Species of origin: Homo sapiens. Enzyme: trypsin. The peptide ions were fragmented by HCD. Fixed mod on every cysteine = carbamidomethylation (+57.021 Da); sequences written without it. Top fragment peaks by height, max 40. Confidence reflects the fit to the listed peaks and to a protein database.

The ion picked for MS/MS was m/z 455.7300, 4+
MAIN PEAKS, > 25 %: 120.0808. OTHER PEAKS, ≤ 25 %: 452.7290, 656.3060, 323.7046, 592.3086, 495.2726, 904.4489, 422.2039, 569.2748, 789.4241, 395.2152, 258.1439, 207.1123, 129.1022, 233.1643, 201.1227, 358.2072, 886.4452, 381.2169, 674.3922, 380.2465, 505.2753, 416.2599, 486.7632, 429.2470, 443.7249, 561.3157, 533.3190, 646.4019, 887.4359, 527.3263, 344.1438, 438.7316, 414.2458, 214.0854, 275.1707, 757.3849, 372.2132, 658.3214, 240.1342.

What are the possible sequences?
RKEFLDDLFSFM(+15.99)QK 0.99

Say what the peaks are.
mz,ion
120.0808,immonium F
129.1022,y1-H2O
258.1439,y2-NH3
275.1707,y2
344.1438,internal LDD
358.2072,y3-CH4SO
395.2152,b6(2+)
414.2458,b3
422.2039,y3
443.7249,b7-H2O(2+)
452.7290,b7(2+)
505.2753,y4-CH4SO
533.3190,a4
561.3157,b4
569.2748,y4
592.3086,y5-CH4SO
646.4019,a5
656.3060,y5
674.3922,b5
789.4241,b6
886.4452,b7-H2O
904.4489,b7

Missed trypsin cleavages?
The sequence shows 2: after R1 and K2.

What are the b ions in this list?
b3, b4, b5, b6 and b7.